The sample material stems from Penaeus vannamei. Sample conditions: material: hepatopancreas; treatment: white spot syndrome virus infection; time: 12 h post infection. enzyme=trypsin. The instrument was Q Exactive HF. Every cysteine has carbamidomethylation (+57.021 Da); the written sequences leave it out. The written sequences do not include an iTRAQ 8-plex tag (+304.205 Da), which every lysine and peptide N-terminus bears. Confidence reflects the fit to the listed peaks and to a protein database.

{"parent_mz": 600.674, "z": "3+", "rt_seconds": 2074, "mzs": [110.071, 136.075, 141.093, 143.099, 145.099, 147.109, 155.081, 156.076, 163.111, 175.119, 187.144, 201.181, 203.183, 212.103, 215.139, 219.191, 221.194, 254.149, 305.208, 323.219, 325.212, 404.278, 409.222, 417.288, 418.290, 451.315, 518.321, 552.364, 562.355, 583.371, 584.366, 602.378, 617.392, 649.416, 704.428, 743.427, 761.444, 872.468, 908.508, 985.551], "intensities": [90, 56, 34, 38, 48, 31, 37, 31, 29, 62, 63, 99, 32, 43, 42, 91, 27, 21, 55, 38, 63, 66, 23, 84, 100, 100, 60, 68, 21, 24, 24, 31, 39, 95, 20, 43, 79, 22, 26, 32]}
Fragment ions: 451.315 y1 | 552.364 y2 | 649.416 y3 | 325.212 y3²⁺ | 404.278 b1 | 518.321 b2 | 617.392 b3 | 704.428 b4 | 761.444 b5 | 908.508 b6 | 743.427 b5-H2O
Proposed peptide: VNVSGFAGDPTK, confident
Modified residues: only the fixed ones
Monoisotopic mass: 1799.0039 Da
Matched intensity: 33%
Backbone bonds with an ion: 9 of 11
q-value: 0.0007
Residues the ladder does not order: A7-D9